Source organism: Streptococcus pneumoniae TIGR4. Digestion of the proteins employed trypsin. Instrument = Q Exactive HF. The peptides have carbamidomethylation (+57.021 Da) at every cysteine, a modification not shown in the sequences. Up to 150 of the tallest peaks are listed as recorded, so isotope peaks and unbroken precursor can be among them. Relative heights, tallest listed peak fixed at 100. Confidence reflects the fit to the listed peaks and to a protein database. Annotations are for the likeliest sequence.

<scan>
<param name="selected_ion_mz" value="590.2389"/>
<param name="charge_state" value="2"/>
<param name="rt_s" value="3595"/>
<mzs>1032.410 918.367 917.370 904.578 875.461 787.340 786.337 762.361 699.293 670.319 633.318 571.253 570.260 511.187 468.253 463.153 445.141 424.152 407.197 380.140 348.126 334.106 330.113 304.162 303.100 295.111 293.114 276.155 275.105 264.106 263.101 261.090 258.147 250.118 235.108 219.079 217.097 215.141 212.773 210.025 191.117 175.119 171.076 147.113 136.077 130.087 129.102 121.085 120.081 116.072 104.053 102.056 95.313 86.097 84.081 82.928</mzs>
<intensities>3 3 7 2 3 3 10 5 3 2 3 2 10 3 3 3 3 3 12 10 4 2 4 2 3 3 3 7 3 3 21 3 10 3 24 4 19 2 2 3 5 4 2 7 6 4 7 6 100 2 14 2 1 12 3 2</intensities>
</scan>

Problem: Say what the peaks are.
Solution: 84.08 = immonium K-NH3, 102.06 = immonium E, 104.05 = immonium M, 120.08 = immonium F, 121.09 = immonium F 13C, 129.10 = y1-H2O, 130.09 = y1-NH3, 136.08 = immonium Y, 147.11 = y1, 219.08 = MS internal, 235.11 = a2, 258.15 = y2-H2O, 261.09 = ME internal, 263.10 = b2, 264.11 = b2 13C, 275.11 = EY-H2O internal, 276.16 = y2, 293.11 = EY internal, 295.11 = YM internal, 334.11 = DMS internal, 407.20 = y3, 424.15 = EYM internal, 511.19 = MSEY internal, 570.26 = y4, 699.29 = y5, 786.34 = y6, 787.34 = y6 13C, 917.37 = y7, 918.37 = y7 13C, 1032.41 = y8

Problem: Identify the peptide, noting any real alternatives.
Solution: FDMSEYMEK
Confidence: confident
Competing matches: -

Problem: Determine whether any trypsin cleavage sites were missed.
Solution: It has none.